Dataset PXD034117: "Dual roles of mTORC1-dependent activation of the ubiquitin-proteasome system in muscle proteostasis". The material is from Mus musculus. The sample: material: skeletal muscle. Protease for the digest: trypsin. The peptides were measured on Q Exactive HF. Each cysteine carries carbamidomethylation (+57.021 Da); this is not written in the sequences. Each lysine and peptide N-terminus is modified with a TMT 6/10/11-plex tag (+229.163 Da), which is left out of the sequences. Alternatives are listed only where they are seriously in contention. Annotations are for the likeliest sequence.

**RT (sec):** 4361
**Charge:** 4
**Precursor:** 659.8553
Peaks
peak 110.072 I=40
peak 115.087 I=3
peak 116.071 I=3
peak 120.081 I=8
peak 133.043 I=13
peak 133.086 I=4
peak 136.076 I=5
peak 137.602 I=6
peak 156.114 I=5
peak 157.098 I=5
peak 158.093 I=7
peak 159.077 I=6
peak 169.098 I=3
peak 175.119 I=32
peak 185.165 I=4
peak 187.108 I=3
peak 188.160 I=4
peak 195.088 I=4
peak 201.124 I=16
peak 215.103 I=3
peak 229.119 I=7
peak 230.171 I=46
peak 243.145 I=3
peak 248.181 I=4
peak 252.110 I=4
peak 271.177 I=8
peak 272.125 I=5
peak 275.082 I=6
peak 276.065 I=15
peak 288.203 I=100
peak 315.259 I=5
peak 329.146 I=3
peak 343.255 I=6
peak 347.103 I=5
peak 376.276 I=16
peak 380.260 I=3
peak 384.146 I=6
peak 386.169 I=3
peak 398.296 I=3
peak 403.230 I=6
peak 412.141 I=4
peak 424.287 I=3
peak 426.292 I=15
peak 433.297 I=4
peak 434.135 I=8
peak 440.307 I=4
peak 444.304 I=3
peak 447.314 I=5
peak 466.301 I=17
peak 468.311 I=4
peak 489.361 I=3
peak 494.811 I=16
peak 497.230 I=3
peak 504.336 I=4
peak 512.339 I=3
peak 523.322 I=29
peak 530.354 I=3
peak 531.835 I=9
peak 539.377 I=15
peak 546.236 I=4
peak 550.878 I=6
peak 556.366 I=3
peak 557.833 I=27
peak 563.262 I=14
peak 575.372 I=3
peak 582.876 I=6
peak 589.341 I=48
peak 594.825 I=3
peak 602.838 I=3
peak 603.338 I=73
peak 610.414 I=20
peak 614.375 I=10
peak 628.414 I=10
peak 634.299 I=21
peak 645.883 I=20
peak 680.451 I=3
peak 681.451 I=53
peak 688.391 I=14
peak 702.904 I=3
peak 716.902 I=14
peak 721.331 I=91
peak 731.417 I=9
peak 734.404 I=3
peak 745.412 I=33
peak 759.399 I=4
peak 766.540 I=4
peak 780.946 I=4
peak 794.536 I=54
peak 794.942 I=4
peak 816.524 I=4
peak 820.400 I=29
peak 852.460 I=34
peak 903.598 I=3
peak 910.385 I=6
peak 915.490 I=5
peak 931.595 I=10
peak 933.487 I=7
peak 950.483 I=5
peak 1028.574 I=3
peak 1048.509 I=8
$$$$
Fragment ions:
175.12,y1 +R
288.20,y2 +I
403.23,y3 +D
563.26,y4 +C
634.30,y5 +A
721.33,y6 +S
820.40,y7 +V
933.49,y8 +L
1048.51,y9 +D
426.29,b2 +PV
539.38,b3 +I
610.41,b4 +A
681.45,b5 +A
794.54,b6 +I
931.60,b7 +H
466.30,b7^2+
494.81,b8^2+ +G
523.32,b9^2+ +G
603.34,b10^2+ +C
688.39,b12^2+ +IG
716.90,b13^2+ +G
745.41,b14^2+ +G
794.94,b15^2+ +V
852.46,b16^2+ +D
158.09,y1-NH3
271.18,y2-NH3
546.24,y4-NH3
1028.57,b20-H2O^2+
398.30,a2
766.54,a6
903.60,a7
157.10,internal-GV
159.08,internal-SA
169.10,internal-VS-H2O
187.11,internal-VS
195.09,internal-HG
201.12,internal-DL-CO
215.10,internal-VD
229.12,internal-DL
252.11,internal-HGG
272.13,internal-GVD
275.08,internal-GGC
276.07,internal-CD
329.15,internal-GGVD
347.10,internal-ACD
412.14,internal-HGGC
434.14,internal-SACD
110.07,Imm-H
133.04,Imm-C(cam)
230.17,cleaved tag
Candidates, best first: {"PVIAAIHGGCIGGGVDLVSACDIR": 0.99}
Modified residues: only the fixed ones
Calculated monoisotopic mass: 2635.3777 Da
Precursor error: +5.4 ppm
Bond coverage: 21 of 23
Source protein: Delta(3,5)-Delta(2,4)-dienoyl-CoA isomerase, mitochondrial (Ech1, O35459)
Position in protein: 161-184
Organism: Mus musculus
Neutral mass: 2635.392 Da
Order taken from the database: P1-V2, I11-G12